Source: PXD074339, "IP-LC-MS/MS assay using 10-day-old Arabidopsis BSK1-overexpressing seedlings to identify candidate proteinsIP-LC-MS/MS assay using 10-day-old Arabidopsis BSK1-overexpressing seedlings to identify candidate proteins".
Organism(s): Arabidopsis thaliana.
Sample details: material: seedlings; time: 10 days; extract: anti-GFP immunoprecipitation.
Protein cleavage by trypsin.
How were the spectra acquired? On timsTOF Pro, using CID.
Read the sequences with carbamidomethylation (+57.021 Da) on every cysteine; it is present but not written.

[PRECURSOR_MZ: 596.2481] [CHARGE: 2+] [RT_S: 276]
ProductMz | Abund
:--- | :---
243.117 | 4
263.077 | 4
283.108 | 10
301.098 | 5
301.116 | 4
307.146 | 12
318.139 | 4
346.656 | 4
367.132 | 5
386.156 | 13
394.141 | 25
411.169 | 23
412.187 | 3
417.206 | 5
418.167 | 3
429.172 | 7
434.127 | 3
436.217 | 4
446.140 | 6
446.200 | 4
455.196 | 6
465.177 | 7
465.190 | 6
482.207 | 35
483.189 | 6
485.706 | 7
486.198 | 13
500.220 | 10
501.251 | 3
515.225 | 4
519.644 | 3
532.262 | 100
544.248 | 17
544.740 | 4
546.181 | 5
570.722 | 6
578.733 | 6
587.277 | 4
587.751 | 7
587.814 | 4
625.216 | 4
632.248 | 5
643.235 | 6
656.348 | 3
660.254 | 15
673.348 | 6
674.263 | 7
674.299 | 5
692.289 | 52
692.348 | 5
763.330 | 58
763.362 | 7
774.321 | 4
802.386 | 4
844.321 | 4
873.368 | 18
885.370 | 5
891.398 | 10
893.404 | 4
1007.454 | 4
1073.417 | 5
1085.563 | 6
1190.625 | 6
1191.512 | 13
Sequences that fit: {"EGNQACPQCK": "secure"}
Chemical formula: C45H74N16O18S2
Error: +0.7 ppm
Bonds covered: 5 of 9
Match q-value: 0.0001
Observed mass: 1190.482 Da
Order taken from the database: E1-N3, P7-Q8, C9-K10
Fragment ions:
mz,ion
283.11,b3-H2O
301.12,b3
307.15,y2
346.66,y5++
411.17,b4-H2O
429.17,b4
446.20,y7++
482.21,b5-H2O
483.19,b5-NH3
500.22,b5
515.23,y4-NH3
532.26,y4
546.18,internal-CPQC
587.75,parent-NH3++
632.25,a6
660.25,b6
692.29,y5
763.33,y6
885.37,b8
891.40,y7